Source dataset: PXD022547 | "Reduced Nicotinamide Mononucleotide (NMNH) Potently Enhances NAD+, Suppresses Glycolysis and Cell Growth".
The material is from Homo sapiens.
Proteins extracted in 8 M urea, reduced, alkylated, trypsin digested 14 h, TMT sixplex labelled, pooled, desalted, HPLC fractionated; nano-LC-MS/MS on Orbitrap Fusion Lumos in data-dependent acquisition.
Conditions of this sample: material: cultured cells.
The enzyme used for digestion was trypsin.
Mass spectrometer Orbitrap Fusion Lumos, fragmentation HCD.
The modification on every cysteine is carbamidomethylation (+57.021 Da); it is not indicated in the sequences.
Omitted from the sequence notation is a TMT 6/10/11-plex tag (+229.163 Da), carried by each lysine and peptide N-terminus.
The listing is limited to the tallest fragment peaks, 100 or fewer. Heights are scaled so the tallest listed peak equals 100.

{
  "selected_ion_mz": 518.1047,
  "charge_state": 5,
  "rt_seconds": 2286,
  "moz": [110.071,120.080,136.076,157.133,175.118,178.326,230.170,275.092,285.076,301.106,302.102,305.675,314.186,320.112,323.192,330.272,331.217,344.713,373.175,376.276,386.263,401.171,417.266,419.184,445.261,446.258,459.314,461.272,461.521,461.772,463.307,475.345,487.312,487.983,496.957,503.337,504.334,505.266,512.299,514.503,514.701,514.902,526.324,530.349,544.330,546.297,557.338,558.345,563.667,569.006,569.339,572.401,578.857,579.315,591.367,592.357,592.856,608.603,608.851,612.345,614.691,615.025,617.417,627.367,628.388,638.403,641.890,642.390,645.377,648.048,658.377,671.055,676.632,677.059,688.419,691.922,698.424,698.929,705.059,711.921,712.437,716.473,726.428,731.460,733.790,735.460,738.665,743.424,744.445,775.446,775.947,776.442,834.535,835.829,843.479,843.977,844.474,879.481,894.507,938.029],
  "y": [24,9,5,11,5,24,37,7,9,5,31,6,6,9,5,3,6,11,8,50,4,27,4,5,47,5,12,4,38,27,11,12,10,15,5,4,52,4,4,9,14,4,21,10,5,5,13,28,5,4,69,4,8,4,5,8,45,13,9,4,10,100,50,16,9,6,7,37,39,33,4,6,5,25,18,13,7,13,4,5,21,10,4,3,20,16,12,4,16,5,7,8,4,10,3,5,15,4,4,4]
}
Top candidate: TNLSVHEDKNRVPYVK, probability 99%
Modifications: only the fixed ones | Intensity explained: 43% | Bond coverage: 13 of 15 | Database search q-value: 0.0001 | Stretches of unproven order: K9-R11
Matched peaks: 110.071 [Imm-H] | 136.076 [Imm-Y] | 230.170 [tag ion] | 331.217 [b1] | 376.276 [y1] | 417.266 [a2] | 445.261 [b2] | 475.345 [y2] | 487.983 [y8+++] | 514.503 [precursor-H2O^5] | 514.701 [precursor-NH3^5] | 514.902 [precursor-NH3^5 iso1] | 526.324 [y9+++] | 530.349 [a3] | 544.330 [y7-NH3++] | 558.345 [b3] | 569.339 [y10+++] | 615.025 [y11+++] | 627.367 [b4-H2O] | 638.403 [y3] | 645.377 [b4] | 648.048 [y12+++] | 677.059 [y13+++] | 735.460 [y4] | 744.445 [b5] | 834.535 [y5]